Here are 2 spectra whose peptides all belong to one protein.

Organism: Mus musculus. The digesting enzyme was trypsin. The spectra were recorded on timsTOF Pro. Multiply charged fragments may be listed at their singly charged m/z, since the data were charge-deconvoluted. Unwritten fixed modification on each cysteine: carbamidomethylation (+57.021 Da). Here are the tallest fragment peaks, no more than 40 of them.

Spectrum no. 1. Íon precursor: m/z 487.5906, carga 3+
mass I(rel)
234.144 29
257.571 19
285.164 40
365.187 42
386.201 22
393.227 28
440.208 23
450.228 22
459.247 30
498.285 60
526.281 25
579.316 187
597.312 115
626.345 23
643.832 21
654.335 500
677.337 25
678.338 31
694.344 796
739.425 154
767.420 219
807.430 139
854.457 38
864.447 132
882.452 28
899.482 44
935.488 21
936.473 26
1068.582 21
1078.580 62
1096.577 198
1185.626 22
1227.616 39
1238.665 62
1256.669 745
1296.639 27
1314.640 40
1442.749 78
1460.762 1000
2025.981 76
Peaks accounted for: 234.144 (y2) | 365.187 (y3) | 393.227 (int. AHLA) | 459.247 (y8-H2O²⁺) | 498.285 (a5) | 526.281 (b5) | 579.316 (y4) | 597.312 (b6) | 654.335 (b7) | 694.344 (y5) | 739.425 (a8) | 767.420 (b8) | 807.430 (y6) | 864.447 (y7) | 882.452 (b9) | 935.488 (y8) | 1068.582 (a10) | 1078.580 (b10-H2O) | 1096.577 (b10) | 1185.626 (y10) | 1227.616 (b11) | 1238.665 (y11-H2O) | 1256.669 (y11) | 1296.639 (b12-H2O) | 1314.640 (b12) | 1460.762 (p)
Proposed peptide: GFAHLAGLDK[+86.0368]MSK (confidence 90%)

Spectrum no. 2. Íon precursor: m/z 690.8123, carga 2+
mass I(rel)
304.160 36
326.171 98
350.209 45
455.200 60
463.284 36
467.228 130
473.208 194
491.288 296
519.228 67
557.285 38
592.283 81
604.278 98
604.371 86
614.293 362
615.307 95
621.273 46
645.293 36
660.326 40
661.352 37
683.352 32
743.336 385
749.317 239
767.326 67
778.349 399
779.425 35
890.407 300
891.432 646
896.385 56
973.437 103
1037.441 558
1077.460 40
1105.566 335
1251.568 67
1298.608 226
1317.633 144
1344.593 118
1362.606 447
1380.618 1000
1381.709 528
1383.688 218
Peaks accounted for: 304.160 (y2) | 326.171 (b2-H2O) | 467.228 (y3) | 473.208 (b3-H2O) | 519.228 (y7²⁺) | 614.293 (y4) | 743.336 (y5) | 749.317 (b5-H2O) | 767.326 (b5) | 890.407 (y6) | 896.385 (b6-H2O) | 973.437 (y7-CH4SO) | 1037.441 (y7) | 1077.460 (b7) | 1251.568 (y8) | 1380.618 (p)
Proposed peptide: EK[+86.0368]M[+15.9949]FEFYER (confidence 85%)

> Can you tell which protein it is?
NADH dehydrogenase [ubiquinone] iron-sulfur protein 2, mitochondrial (Ndufs2, Q91WD5).

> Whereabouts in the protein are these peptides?
EKMFEFYER (208-216), GFAHLAGLDKMSK (428-440).

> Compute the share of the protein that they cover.
Coverage: 22 of 463 residues, 5%.